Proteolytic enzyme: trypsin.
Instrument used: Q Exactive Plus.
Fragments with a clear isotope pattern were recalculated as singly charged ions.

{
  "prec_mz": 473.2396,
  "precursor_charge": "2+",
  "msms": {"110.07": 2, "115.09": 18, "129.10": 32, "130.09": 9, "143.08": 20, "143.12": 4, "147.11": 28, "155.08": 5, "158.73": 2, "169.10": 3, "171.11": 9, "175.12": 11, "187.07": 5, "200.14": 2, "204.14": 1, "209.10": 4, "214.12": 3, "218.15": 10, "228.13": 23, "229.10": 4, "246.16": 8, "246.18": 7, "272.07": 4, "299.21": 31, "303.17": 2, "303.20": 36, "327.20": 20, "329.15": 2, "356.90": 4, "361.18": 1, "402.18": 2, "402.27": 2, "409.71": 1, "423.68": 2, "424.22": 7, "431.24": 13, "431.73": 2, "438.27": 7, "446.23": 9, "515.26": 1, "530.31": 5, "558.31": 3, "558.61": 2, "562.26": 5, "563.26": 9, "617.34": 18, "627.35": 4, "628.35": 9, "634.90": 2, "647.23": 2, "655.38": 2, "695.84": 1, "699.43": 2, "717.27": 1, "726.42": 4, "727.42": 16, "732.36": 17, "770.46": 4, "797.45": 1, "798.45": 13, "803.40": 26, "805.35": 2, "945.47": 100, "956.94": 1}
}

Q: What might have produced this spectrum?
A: AAADSVQQR
Confidence: 0.99

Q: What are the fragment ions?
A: a2 115.09; b2 143.08; y1 175.12; b3 214.12; y2 303.17; b4 329.15; y3 431.24; y4 530.31; y5 617.34; y6 732.36; y7 803.40; prec 945.47